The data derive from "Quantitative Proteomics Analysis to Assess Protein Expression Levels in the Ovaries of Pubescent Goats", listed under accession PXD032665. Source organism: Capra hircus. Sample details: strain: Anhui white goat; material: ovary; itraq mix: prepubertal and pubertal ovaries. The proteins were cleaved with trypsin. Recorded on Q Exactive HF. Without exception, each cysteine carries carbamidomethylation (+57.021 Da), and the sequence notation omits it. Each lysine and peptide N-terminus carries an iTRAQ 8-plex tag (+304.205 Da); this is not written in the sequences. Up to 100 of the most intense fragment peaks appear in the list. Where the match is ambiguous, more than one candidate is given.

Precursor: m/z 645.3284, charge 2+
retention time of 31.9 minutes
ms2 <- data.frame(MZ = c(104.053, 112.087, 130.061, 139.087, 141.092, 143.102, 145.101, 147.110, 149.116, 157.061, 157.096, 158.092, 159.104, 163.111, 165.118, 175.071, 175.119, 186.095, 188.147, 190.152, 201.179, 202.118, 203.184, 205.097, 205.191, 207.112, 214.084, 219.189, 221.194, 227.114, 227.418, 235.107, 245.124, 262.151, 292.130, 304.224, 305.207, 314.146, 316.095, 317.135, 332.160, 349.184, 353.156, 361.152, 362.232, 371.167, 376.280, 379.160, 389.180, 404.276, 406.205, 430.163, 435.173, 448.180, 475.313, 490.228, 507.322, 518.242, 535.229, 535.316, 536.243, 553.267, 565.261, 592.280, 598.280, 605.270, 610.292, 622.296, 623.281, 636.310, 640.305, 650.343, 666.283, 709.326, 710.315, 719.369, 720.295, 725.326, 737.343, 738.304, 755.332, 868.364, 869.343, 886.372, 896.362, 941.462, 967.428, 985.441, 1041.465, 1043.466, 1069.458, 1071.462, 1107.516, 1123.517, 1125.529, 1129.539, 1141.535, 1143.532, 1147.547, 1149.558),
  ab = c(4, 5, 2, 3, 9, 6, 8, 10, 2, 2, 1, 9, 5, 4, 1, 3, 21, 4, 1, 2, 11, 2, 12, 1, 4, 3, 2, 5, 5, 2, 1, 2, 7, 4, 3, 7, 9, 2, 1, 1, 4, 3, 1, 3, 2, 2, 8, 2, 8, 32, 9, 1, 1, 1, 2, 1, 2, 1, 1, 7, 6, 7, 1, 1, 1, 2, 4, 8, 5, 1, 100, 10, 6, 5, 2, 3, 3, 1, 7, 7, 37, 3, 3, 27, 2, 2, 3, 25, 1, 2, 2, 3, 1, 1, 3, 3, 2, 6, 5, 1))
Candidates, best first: {"VMN(deam)SFGSSR": "99%"}
PTMs: deamidation on N3
Bonds covered: 8 of 8
Measured neutral mass: 1288.642 Da
Stretches of unproven order: none
Annotation:
imm(M)	104.053
imm(R-NH3)	112.087
internal SS-H2O	157.061
y1-NH3+	158.092
internal SS	175.071
y1+	175.119
internal FG	205.097
internal SF-CO	207.112
internal SF	235.107
y2-NH3+	245.124
y2+	262.151
internal SFG	292.130
y3-NH3+	332.160
y3+	349.184
a1+	376.280
internal SFGS	379.160
y4-NH3+	389.180
b1+	404.276
y4+	406.205
y8-NH3++	435.173
a2+	507.322
b2+	535.316
y5-NH3+	536.243
y5+	553.267
y6-H2O+	622.296
y6-NH3+	623.281
y6+	640.305
b3+	650.343
b4-H2O+	719.369
y7-NH3+	738.304
y7+	755.332
y8-H2O+	868.364
y8-NH3+	869.343
y8+	886.372
b6+	941.462